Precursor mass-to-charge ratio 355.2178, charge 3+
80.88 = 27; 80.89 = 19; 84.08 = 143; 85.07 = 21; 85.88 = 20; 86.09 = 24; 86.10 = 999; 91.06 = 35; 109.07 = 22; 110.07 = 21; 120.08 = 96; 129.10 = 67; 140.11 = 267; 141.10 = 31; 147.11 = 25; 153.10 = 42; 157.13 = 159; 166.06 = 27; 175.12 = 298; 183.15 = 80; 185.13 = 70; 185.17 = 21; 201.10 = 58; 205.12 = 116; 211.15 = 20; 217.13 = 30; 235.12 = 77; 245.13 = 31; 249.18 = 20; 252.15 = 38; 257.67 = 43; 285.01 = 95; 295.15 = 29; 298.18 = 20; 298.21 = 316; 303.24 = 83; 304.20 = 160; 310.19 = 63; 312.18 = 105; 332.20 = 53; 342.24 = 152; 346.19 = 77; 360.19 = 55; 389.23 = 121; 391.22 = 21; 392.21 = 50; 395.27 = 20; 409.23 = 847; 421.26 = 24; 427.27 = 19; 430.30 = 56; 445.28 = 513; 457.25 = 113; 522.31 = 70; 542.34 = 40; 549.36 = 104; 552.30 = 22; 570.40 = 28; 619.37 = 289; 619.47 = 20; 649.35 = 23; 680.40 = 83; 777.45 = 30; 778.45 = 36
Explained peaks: y(1) 175.12, y(2) 312.18, y(3) 409.23, y(3)++ 205.12, y(4) 522.31, y(5) 619.37, y(5)++ 310.19, b(2) 298.21, b(3) 445.28, b(4) 542.34, y(2)-NH3 295.15, y(3)-NH3 392.21, b(3)-H2O 427.27, int PL-CO 183.15, int PL 211.15, int FP-CO 217.13, int PH 235.12, int FP 245.13, int K(prop)F-CO 304.20, int K(prop)F 332.20, imm(L/I) 86.10, imm(H) 110.07, imm(F) 120.08
Candidate peptides:
1. IK(prop)FPLPHR, probable, 85%
2. anything else, unlikely, 15%
Intensity explained: 65%; Backbone bonds with an ion: 6 of 7; Protein's organism: Homo sapiens; Measured neutral mass: 1062.632 Da; Residues whose order the peaks leave open: I1-K2

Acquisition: Sample organism: Homo sapiens. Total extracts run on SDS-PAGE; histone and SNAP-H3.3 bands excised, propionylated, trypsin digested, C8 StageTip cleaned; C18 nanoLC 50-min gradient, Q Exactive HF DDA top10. Conditions of this sample: strain: U2OS; material: cells (histone gel bands from total extract). The peptides come from proteins digested with trypsin. Acquired on Q Exactive HF with HCD.